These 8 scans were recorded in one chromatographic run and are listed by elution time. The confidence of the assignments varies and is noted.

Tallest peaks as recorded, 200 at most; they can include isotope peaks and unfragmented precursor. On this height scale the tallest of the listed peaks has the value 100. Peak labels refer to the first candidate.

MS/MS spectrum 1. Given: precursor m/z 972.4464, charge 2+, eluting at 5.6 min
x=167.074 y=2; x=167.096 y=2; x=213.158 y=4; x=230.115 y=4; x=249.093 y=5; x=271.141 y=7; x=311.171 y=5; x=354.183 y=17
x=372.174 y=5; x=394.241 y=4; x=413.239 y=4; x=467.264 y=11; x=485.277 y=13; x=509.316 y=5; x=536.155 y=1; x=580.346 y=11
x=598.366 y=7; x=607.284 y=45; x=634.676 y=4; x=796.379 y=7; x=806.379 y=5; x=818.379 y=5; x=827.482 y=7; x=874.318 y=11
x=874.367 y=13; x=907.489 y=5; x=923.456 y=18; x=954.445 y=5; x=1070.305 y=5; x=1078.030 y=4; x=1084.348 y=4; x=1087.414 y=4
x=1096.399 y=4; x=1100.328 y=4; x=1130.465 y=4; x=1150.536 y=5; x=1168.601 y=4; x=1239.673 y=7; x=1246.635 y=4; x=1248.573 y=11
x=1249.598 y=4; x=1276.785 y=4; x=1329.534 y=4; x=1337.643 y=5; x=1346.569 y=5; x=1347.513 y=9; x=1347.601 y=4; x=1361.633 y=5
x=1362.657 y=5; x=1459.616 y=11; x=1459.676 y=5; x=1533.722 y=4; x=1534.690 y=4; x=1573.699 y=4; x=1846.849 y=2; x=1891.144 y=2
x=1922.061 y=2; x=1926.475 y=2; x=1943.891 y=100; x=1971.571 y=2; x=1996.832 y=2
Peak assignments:
607.28 → y5
1459.62 → y13
271.14 → b3 +AAQ
485.28 → b5 +TI
598.37 → b6 +I
1533.72 → b15
509.32 → y5-H3PO4
818.38 → y8-H3PO4
1329.53 → y12-NH3
1361.63 → y13-H3PO4
354.18 → b4-H2O
467.26 → b5-H2O
580.35 → b6-H2O
1168.60 → b12-H3PO4
1248.57 → b12-H2O
923.46 → p-H3PO4++
1943.89 → p
Sequence: AAQTIITQNSAS(ph)APVS(ph)PK (confidence 0.40) / AAQTIIT(ph)QNSASAPVS(ph)PK (confidence 0.25) / AAQTIITQNS(ph)ASAPVS(ph)PK (confidence 0.25)
The fragments leave the site open.

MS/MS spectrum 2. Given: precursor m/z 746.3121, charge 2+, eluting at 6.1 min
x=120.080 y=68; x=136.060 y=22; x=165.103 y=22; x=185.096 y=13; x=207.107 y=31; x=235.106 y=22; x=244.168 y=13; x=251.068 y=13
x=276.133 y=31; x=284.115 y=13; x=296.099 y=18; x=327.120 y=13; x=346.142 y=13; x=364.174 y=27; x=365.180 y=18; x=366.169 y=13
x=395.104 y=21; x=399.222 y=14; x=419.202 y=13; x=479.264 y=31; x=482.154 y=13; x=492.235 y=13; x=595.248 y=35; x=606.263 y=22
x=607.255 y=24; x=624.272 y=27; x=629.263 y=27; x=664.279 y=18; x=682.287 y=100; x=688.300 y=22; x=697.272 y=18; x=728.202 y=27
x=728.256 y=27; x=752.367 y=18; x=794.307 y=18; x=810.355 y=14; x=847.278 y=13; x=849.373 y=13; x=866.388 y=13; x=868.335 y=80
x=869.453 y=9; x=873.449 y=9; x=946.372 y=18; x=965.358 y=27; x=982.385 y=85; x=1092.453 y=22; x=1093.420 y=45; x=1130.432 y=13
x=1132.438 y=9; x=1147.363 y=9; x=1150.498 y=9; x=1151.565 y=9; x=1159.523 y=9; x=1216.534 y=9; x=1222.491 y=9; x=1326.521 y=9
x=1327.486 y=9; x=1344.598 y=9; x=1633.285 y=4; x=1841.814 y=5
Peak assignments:
244.17 → y2 +PK
595.25 → y5 +PSS(ph)
682.29 → y6 +S
868.34 → y8 +GE
982.39 → y9 +N
629.26 → y11++ +FQ
235.11 → b2 +FS
624.27 → b5 +FQN
810.36 → b7 +GE
794.31 → y7-NH3
965.36 → y9-NH3
1092.45 → y10-H2O
1093.42 → y10-NH3
1159.52 → y11-H3PO4
1326.52 → y12-H2O
606.26 → b5-H2O
607.26 → b5-NH3
664.28 → b6-NH3
1150.50 → b11-H3PO4
1327.49 → b12-H2O
276.13 → int(FQ)
120.08 → immonium F
Sequence: FSFQNGESPSS(ph)PK (confidence 0.90) / FSFQNGESPS(ph)SPK (confidence 0.05)
The fragments leave the site open.

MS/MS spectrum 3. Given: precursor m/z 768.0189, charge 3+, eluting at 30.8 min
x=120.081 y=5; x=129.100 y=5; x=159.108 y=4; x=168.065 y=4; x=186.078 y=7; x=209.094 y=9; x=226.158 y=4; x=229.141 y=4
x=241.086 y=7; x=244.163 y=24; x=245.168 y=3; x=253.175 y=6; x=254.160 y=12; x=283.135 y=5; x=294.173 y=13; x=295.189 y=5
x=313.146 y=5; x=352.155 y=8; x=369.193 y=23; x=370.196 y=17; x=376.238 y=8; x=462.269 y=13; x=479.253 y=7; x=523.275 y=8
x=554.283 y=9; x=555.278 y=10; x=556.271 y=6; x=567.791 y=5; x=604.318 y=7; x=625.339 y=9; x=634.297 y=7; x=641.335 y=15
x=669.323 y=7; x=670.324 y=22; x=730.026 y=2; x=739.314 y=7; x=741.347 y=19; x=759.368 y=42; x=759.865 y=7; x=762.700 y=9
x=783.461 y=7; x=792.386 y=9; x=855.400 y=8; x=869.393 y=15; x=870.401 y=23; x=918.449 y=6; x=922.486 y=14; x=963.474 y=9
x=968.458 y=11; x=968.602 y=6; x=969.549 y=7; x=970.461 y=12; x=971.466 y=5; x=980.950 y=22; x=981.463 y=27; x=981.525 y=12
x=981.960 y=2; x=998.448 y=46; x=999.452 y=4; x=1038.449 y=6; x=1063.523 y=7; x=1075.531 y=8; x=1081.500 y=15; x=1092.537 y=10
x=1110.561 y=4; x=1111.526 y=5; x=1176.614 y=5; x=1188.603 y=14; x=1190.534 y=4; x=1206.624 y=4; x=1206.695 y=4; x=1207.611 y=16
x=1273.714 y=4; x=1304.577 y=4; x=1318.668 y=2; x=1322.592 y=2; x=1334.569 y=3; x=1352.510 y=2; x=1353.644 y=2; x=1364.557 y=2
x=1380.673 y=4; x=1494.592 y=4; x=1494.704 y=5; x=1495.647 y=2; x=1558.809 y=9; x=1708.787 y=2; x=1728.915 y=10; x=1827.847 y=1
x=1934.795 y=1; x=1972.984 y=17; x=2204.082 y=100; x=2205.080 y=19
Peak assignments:
244.16 → y2 +PK
1304.58 → y12
254.16 → b2 +RP
369.19 → b3 +D
555.28 → b4 +W
741.35 → b5 +W
869.39 → b6 +Q
998.45 → b7 +E
1494.70 → b12
554.28 → y6-H3PO4
981.53 → y10-H3PO4
1190.53 → y11-NH3
1206.62 → y12-H3PO4
918.45 → y16-H3PO4++
352.16 → b3-NH3
739.31 → b12-NH3++
980.95 → b17-H3PO4++
245.17 → y2 M+1
999.45 → b7 M+1
Sequence: RPDWWQEPQGVDRPSGS(ph)PK (confidence 0.85) / RPDWWQEPQGVDRPS(ph)GSPK (confidence 0.15)
The fragments leave the site open.

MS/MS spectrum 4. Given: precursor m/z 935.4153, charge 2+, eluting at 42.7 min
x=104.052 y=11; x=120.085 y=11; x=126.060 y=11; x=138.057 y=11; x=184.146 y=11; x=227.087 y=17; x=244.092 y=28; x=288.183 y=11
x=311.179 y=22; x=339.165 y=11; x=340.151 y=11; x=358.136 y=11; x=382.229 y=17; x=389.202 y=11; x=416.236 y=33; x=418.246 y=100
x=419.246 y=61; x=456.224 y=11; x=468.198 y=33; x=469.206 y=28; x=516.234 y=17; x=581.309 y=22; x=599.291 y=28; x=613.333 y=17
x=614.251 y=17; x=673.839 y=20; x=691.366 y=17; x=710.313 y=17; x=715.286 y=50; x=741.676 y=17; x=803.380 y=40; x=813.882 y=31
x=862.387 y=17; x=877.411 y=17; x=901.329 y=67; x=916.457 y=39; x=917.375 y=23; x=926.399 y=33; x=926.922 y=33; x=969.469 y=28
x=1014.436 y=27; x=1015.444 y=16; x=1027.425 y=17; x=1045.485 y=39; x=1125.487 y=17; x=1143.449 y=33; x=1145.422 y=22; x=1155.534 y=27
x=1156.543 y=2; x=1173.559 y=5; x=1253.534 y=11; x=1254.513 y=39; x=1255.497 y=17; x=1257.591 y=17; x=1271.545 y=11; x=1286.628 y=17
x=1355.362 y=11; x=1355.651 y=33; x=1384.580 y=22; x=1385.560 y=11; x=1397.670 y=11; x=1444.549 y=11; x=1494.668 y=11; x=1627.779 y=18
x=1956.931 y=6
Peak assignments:
715.29 → y6
901.33 → y8 +GE
1014.44 → y9 +L
1143.45 → y10 +E
1271.55 → y11 +Q
813.88 → y14++ +LEL
244.09 → b2 +EN
1155.53 → b10
803.38 → y8-H3PO4
916.46 → y9-H3PO4
1045.49 → y10-H3PO4
1173.56 → y11-H3PO4
1253.53 → y11-H2O
1254.51 → y11-NH3
1286.63 → y12-H3PO4
862.39 → y15-NH3++
339.17 → b3-H2O
340.15 → b3-NH3
926.40 → p-H2O++
926.92 → p-NH3++
1015.44 → y9 M+1
1156.54 → b10 M+1
Sequence: ENLELQELGETGSS(ph)QR (confidence 0.45) / ENLELQELGETGS(ph)SQR (confidence 0.35) / ENLELQELGET(ph)GSSQR (confidence 0.10)
The fragments leave the site open.

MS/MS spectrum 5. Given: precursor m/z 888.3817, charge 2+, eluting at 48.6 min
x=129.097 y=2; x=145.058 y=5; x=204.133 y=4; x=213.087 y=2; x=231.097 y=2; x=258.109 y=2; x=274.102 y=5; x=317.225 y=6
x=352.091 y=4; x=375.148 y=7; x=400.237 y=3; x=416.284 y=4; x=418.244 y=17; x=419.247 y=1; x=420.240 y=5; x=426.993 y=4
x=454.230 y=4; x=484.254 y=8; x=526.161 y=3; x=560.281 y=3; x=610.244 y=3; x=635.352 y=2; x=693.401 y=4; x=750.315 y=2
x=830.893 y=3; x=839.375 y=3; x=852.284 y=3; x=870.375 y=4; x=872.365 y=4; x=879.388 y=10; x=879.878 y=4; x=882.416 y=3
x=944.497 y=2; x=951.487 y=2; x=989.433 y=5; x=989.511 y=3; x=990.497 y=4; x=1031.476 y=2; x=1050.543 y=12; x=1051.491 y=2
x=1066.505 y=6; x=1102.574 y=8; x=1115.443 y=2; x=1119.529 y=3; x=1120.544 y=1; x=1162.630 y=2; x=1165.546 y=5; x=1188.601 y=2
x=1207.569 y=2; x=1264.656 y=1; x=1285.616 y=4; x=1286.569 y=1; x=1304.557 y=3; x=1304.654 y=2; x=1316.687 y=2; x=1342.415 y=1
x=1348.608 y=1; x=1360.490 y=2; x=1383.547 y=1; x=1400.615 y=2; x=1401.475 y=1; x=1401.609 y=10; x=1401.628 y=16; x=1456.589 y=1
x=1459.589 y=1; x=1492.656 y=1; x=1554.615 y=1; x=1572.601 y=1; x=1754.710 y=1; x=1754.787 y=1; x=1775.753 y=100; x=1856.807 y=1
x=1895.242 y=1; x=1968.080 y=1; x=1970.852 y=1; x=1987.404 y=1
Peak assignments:
204.13 → y2 +GK
416.28 → y4 +VL
1050.54 → y9
1304.56 → y11 +SS(ph)
1401.61 → y12 +P
145.06 → b2 +SG
274.10 → b3 +E
375.15 → b4 +T
1360.49 → b12
1572.60 → b14 +VL
1119.53 → y10-H3PO4
560.28 → y10-H3PO4++
1286.57 → y11-H2O
1554.62 → b14-H2O
839.38 → p-H3PO4++
879.39 → p-H2O++
879.88 → p-NH3++
1775.75 → p
352.09 → int(PSS(ph))
Sequence: SGETPSS(ph)PC(cam)TFEVLGK (confidence 0.90) / SGETPSSPC(cam)T(ph)FEVLGK (confidence 0.05)
The fragments leave the site open.

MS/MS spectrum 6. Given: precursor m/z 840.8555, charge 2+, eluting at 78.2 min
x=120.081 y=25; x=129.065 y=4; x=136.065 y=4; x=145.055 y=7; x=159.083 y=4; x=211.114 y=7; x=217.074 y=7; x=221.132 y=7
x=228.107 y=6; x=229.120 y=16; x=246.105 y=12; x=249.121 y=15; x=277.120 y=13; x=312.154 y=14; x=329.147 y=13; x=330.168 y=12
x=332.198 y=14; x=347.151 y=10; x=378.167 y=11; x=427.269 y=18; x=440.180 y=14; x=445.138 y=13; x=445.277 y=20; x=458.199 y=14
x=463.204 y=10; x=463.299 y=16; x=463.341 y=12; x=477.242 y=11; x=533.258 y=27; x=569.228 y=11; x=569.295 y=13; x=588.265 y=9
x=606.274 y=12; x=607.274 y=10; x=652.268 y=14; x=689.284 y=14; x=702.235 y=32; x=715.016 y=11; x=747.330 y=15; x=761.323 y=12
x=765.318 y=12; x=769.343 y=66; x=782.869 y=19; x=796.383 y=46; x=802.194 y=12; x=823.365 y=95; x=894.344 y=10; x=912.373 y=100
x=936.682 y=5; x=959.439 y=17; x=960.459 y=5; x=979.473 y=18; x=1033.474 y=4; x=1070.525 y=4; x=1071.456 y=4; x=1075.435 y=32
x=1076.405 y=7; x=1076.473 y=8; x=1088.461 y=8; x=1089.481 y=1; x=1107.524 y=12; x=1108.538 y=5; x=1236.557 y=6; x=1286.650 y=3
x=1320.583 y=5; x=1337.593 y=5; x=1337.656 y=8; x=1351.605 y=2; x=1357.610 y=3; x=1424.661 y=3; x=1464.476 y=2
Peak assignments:
445.14 → y4
702.24 → y6 +QE
912.37 → y8 +PI
1075.44 → y9 +Y
229.12 → b2 +EV
330.17 → b3 +T
477.24 → b4 +F
606.27 → b5 +E
769.34 → b6 +Y
979.47 → b8 +PI
1107.52 → b9 +Q
1236.56 → b10 +E
1337.66 → b11 +T
1424.66 → b12 +S
246.11 → y3-H3PO4
347.15 → y4-H3PO4
894.34 → y8-H2O
312.15 → b3-H2O
588.27 → b5-H2O
1320.58 → b11-NH3
277.12 → int(FE)
378.17 → int(TFE)
440.18 → int(FEY)
569.30 → int(PIQET)
120.08 → immonium F
1108.54 → b9 M+1
Sequence: EVTFEYPIQETSS(ph)A (confidence 0.65) / EVTFEYPIQETS(ph)SA (confidence 0.25) / EVTFEYPIQET(ph)SSA (confidence 0.10)
The fragments leave the site open.

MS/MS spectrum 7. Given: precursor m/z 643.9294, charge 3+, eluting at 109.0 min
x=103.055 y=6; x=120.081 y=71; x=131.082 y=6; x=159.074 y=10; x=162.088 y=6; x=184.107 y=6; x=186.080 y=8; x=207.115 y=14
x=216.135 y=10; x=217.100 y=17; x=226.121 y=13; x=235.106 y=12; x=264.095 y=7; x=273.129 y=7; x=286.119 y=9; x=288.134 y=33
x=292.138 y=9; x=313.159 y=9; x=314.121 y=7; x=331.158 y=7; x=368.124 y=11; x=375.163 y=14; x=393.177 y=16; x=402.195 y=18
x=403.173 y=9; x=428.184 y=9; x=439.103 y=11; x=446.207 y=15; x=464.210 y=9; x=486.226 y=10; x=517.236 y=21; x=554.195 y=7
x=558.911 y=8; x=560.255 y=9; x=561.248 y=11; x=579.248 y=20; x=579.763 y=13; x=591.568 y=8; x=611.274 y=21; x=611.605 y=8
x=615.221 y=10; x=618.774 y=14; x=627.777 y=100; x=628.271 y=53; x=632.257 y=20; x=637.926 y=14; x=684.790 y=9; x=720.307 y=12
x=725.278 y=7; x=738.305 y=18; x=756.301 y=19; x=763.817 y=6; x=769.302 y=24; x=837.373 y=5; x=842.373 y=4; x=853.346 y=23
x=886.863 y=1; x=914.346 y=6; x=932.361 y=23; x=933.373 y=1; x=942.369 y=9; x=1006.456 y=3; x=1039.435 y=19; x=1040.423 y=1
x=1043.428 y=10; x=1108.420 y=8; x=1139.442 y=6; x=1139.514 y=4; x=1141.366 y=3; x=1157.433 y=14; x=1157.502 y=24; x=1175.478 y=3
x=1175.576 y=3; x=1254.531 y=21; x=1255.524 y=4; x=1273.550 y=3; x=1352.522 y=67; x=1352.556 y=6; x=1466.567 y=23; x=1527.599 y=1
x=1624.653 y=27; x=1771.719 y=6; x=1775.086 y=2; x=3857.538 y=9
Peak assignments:
1352.52 → y11
1466.57 → y12 +N
769.30 → y13++ +A
1624.65 → y14 +S
1771.72 → y15 +F
159.07 → b2 +AS
393.18 → b4 +FS
464.21 → b5 +A
216.14 → y2-H3PO4
331.16 → y3-H3PO4
402.20 → y4-H3PO4
517.24 → y5-H3PO4
632.26 → y6-H3PO4
932.36 → y8-H3PO4
1141.37 → y9-NH3
1157.50 → y10-H3PO4
579.25 → y10-H3PO4++
1254.53 → y11-H3PO4
627.78 → y11-H3PO4++
684.79 → y12-H3PO4++
725.28 → y12-NH3++
720.31 → y13-H3PO4++
763.82 → y14-H3PO4++
837.37 → y15-H3PO4++
288.13 → b3-H2O
375.16 → b4-H2O
446.21 → b5-H2O
560.26 → b6-H2O
131.08 → a2
611.27 → p-H3PO4+++
637.93 → p-H2O+++
207.12 → int(SF-CO)
217.10 → int(SF-H2O)
226.12 → int(PQ)
235.11 → int(SF)
368.12 → int(HDD)
756.30 → int(PQYHDD)
120.08 → immonium F
611.61 → p-H3PO4+++ M+1
1255.52 → y11-H3PO4 M+1
Sequence: ASFSANPPQYHDDADS(ph)K (confidence 0.95)

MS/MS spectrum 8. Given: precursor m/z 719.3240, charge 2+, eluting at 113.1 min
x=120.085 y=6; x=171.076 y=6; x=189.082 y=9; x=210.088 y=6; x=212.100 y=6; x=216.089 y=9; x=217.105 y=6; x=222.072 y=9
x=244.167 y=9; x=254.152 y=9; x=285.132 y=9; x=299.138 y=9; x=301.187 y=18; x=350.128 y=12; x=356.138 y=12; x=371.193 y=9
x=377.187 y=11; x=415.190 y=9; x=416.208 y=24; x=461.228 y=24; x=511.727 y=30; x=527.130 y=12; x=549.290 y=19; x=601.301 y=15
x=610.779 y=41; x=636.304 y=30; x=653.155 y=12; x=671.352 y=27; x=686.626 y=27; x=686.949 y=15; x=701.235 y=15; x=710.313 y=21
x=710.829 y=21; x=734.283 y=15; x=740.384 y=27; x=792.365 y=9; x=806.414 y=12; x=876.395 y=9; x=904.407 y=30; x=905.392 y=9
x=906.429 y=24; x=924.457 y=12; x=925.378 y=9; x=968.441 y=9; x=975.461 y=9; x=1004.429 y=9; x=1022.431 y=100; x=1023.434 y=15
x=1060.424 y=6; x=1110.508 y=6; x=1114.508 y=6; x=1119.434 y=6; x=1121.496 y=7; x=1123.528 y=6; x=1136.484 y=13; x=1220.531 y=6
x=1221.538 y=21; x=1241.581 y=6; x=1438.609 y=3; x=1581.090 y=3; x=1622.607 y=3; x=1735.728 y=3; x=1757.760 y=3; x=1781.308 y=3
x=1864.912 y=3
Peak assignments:
244.17 → y2 +PK
301.19 → y3 +G
671.35 → y6 +PLC(cam)
925.38 → y8 +SS(ph)
1022.43 → y9 +P
511.73 → y9++
1136.48 → y10 +N
416.21 → b4
740.38 → y7-H3PO4
924.46 → y9-H3PO4
1004.43 → y9-H2O
1119.43 → b10-H2O
710.31 → p-H2O++
1023.43 → y9 M+1
Sequence: LSTNPSS(ph)PLC(cam)GPK (confidence 0.95)

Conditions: Conditions of this sample: organism: Physcomitrella patens. The digesting enzyme was trypsin. The experiment used TripleTOF 5600 as its mass spectrometer.